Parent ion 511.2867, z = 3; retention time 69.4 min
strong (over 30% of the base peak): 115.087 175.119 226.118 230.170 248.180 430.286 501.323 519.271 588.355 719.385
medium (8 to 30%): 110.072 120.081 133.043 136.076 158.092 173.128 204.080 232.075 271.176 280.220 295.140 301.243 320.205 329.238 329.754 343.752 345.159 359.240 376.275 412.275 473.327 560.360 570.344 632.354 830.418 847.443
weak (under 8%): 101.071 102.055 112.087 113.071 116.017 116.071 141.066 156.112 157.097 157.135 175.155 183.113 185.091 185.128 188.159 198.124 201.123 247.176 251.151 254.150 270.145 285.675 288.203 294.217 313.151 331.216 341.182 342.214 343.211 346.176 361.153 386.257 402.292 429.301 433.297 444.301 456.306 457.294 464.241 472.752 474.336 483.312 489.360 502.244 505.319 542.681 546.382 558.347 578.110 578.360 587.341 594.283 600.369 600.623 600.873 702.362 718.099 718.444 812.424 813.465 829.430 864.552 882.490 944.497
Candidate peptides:
1. [+229.1629]-VTASPQSLC[+57.0215]ALR | 99%
Molecular formula: C62[13C]4H115N18[15N]O20S | Theoretical neutral mass: 1530.8391 Da | Precursor mass error: -0.5 ppm | Explained intensity: 67% | Cleavages seen: 11 of 11 | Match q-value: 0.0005 | Order taken from the database: none
Interpreted peaks: b(4) at 588.36, cleaved tag at 230.17, b(3) at 501.32, y(6) at 719.39, y(1) at 175.12, b(2) at 430.29, y(4) at 519.27, internal-PQ at 226.12, b(1) at 329.24, b(4)-H2O at 570.34, a(4) at 560.36, y(7)-NH3 at 830.42, y(5) at 632.35, C(cam) immonium at 133.04, y(7) at 847.44, a(3) at 473.33, a(1) at 301.24, y(3) at 359.24, internal-SL-CO at 173.13, internal-C[+57.0215]A at 232.08, y(1)-NH3 at 158.09, internal-LC[+57.0215]A at 345.16, y(2)-NH3 at 271.18, internal-C[+57.0215]A-CO at 204.08, internal-SPQ-H2O at 295.14, b(2)-H2O at 412.28, internal-PQ-CO at 198.12, b(3)-H2O at 483.31, internal-SL at 201.12, y(2) at 288.20, y(4)-NH3 at 502.24, b(7)-H2O at 882.49, y(8)-NH3^2 at 464.24, Q immonium at 101.07, internal-SLC[+57.0215] at 361.15, y(8) at 944.50, internal-SPQ at 313.15, R-NH3 immonium at 112.09, y(3)-NH3 at 342.21, y(7)-H2O at 829.43, internal-AL-CO at 157.14, b(6) at 813.47, internal-AL at 185.13, a(2) at 402.29, y(8)^2 at 472.75, internal-SP-CO at 157.10, internal-SL-H2O at 183.11, internal-SP at 185.09, y(6)-NH3 at 702.36

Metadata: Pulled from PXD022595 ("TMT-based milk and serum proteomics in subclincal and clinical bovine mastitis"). The sample comes from Bos taurus. Sample conditions: material: serum. The enzyme used for digestion was trypsin. Data were collected on Q Exactive.